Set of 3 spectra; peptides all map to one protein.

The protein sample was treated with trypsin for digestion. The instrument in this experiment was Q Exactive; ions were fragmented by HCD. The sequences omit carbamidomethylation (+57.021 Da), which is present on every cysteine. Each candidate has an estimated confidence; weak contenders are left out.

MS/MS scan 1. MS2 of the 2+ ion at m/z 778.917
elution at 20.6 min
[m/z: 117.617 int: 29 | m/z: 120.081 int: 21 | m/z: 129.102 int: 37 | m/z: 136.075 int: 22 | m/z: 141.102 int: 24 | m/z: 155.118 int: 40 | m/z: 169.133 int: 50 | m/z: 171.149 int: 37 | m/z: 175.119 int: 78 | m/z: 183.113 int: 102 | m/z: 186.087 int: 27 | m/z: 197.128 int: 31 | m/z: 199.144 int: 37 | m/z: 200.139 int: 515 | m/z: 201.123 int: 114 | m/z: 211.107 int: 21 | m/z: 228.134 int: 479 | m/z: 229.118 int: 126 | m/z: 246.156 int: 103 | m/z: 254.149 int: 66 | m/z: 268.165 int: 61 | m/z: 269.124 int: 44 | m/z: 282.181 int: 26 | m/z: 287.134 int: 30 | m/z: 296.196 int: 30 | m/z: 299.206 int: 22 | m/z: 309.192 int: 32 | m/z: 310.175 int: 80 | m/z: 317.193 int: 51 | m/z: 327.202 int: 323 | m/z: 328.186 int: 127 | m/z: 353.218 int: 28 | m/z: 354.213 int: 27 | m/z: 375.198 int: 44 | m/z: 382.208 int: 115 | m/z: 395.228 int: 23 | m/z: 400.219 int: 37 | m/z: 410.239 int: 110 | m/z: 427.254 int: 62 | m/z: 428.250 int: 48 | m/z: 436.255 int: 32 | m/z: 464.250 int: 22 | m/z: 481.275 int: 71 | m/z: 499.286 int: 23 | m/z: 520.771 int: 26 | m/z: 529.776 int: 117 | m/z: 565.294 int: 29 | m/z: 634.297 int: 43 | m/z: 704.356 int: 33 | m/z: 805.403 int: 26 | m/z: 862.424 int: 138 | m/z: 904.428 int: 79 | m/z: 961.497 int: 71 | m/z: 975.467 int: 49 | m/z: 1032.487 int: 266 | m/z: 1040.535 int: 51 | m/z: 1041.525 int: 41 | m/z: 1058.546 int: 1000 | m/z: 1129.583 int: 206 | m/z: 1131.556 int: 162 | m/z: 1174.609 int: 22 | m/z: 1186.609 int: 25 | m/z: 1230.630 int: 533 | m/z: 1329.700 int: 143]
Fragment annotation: 169.133 (int PV-CO), 175.119 (y1), 183.113 (int VT-H2O), 197.128 (int PV), 200.139 (a2), 201.123 (int VT), 211.107 (b2-NH3), 228.134 (b2), 246.156 (y2), 254.149 (int PVG), 268.165 (int APV), 299.206 (a3), 309.192 (b3-H2O), 310.175 (b3-NH3), 327.202 (b3), 375.198 (y3), 410.239 (b4-H2O), 428.250 (b4), 481.275 (b5-H2O), 499.286 (b5), 520.771 (y10-H2O^2), 529.776 (y10^2), 565.294 (y11^2), 704.356 (y6), 805.403 (y7), 862.424 (y8), 961.497 (y9), 1040.535 (y10-H2O), 1041.525 (y10-NH3), 1058.546 (y10), 1129.583 (y11), 1230.630 (y12), 1329.700 (y13)
Likeliest peptide: NLVTAPVGTSLEEAR
P(correct): 0.99
Could also be: none in contention

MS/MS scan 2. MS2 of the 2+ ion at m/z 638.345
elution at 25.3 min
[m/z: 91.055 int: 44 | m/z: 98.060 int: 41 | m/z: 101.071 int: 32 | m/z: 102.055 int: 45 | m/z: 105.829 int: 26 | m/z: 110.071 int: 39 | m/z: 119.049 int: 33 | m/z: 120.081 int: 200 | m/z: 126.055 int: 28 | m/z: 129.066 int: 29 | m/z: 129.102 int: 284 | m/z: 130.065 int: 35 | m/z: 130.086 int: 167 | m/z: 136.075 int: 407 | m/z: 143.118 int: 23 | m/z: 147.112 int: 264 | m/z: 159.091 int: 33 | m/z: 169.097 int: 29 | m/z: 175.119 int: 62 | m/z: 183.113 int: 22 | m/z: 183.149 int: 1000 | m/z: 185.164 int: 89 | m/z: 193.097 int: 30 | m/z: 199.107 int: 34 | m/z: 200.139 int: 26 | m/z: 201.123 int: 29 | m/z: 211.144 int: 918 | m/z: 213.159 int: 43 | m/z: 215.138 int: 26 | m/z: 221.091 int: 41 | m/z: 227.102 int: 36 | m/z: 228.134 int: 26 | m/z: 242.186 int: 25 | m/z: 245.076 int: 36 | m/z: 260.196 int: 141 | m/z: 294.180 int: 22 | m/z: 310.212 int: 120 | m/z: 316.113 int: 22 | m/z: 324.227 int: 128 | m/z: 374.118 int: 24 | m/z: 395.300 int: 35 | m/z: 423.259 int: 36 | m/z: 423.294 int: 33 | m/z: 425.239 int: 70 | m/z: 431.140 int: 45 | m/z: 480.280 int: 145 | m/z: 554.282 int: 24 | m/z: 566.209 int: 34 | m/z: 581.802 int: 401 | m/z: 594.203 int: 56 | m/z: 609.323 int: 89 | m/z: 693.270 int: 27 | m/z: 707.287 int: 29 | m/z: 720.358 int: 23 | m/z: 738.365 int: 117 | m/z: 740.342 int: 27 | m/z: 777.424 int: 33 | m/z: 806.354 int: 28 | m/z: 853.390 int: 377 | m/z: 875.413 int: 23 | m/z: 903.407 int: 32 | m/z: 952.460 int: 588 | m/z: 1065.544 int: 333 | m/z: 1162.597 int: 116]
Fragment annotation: 102.055 (imm(E)), 129.102 (y1-H2O), 130.086 (y1-NH3), 136.075 (imm(Y)), 147.112 (y1), 183.149 (a2), 185.164 (int LV-CO), 193.097 (int GY-CO), 211.144 (b2), 213.159 (int LV), 221.091 (int GY), 242.186 (y2-H2O), 245.076 (int DE), 260.196 (y2), 310.212 (int PLV), 316.113 (int EEG), 324.227 (b3), 374.118 (int DEE), 395.300 (a4), 423.259 (y3), 423.294 (b4), 425.239 (int PLVD), 431.140 (int DEEG), 480.280 (y4), 554.282 (int PLVDE), 581.802 (y10^2), 609.323 (y5), 720.358 (y6-H2O), 738.365 (y6), 853.390 (y7), 952.460 (y8), 1065.544 (y9), 1162.597 (y10)
Likeliest peptide: LPLVDEEGYLK
P(correct): 0.99
Could also be: none in contention

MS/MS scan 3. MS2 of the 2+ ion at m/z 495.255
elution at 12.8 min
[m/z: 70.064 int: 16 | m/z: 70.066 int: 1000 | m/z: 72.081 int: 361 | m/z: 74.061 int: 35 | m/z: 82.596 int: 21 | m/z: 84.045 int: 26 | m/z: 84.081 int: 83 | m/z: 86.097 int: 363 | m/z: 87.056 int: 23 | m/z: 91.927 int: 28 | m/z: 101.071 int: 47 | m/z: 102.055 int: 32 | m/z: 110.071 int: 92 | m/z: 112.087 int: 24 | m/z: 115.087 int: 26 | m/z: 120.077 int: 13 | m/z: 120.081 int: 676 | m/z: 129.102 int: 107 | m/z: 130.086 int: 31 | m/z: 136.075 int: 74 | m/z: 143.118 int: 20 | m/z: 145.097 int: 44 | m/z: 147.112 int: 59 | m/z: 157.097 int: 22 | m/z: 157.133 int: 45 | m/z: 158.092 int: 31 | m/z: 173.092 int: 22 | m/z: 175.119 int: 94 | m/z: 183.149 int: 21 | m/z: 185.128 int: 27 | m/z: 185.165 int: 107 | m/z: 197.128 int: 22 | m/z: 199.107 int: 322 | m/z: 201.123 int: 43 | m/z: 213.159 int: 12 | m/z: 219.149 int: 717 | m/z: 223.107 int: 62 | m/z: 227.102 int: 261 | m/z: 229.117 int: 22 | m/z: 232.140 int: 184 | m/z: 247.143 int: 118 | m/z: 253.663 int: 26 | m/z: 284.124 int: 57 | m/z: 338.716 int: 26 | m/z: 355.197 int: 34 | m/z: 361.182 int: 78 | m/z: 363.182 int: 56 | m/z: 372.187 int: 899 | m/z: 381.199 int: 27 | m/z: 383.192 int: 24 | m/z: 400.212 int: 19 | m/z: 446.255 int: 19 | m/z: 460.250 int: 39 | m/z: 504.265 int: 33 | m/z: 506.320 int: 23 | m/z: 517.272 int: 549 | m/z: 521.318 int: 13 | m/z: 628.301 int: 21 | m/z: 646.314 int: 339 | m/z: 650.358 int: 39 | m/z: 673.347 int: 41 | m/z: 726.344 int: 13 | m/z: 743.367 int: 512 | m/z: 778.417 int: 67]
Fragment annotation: 70.066 (imm(P)), 72.081 (imm(V)), 84.045 (imm(E-H2O)), 102.055 (imm(E)), 112.087 (imm(R-NH3)), 120.081 (imm(F)), 129.102 (int GV-CO), 157.097 (int GV), 158.092 (y1-NH3), 175.119 (y1), 197.128 (int VP), 199.107 (int PE-CO), 201.123 (int VE-CO), 219.149 (a2), 227.102 (int PE), 229.117 (int VE), 232.140 (y2), 247.143 (b2), 284.124 (int PEG), 361.182 (y3), 363.182 (y7-H2O^2), 372.187 (y7^2), 383.192 (int VPEG), 460.250 (y4), 517.272 (y5), 628.301 (y6-H2O), 646.314 (y6), 726.344 (y7-NH3), 743.367 (y7)
Likeliest peptide: FVPEGVEGR
P(correct): 0.99
Could also be: none in contention

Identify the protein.
Inosine-5'-monophosphate dehydrogenase (guaB, B5Y6U0, Coprothermobacter proteolyticus).

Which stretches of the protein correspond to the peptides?
NLVTAPVGTSLEEAR (157-171), LPLVDEEGYLK (182-192), FVPEGVEGR (409-417).

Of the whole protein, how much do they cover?
The covered part amounts to 35 of 485 residues (7%).